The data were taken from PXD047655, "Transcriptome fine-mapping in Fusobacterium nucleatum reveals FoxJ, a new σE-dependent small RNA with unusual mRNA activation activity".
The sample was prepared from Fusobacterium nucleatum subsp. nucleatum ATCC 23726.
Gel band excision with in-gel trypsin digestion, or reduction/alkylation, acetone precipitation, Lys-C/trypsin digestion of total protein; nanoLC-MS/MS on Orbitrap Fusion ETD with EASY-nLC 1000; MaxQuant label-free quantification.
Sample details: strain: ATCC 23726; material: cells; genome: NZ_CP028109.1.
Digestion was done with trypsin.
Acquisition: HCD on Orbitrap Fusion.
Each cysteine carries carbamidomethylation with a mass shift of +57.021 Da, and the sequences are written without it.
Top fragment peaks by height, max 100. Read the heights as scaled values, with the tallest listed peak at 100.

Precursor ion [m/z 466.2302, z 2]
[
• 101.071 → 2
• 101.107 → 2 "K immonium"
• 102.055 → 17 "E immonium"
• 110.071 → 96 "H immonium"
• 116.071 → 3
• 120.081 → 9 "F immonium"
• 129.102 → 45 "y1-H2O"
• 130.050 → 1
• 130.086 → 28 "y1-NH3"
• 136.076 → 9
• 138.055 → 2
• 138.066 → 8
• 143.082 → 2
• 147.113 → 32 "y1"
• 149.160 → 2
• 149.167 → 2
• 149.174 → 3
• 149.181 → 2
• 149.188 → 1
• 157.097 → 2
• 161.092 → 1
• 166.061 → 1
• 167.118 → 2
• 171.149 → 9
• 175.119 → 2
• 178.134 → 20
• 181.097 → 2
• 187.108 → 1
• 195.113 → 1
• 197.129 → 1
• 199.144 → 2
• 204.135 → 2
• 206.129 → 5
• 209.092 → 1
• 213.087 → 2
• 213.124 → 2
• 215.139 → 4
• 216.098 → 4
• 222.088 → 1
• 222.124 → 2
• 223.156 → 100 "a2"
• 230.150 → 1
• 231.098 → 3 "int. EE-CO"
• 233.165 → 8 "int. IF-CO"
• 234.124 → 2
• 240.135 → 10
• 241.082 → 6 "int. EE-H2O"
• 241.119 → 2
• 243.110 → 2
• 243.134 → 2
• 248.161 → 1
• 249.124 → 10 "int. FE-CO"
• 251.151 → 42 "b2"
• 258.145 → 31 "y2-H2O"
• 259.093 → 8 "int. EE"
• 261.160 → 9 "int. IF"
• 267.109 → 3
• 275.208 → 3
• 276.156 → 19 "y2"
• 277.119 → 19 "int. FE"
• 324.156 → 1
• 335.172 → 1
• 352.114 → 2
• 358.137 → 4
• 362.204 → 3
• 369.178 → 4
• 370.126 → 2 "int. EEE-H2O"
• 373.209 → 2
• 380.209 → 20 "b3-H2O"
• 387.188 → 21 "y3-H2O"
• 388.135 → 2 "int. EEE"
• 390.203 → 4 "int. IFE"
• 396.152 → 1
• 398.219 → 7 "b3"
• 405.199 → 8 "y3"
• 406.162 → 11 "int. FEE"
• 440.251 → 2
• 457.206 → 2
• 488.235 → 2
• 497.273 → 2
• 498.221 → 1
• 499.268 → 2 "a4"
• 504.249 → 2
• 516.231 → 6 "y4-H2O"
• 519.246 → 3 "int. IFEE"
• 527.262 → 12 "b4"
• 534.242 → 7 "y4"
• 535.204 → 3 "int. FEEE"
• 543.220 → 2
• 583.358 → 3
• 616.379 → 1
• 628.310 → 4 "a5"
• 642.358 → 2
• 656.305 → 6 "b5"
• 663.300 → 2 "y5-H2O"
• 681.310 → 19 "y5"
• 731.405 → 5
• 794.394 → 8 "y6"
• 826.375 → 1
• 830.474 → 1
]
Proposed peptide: HIFEEEK 99%
Mods: none | Chemical formula: C42H62N10O14 | Calculated monoisotopic mass: 930.4447 Da | Explained intensity: 78% | Backbone bonds with an ion: 6 of 6 | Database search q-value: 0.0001 | Neutral mass: 930.446 Da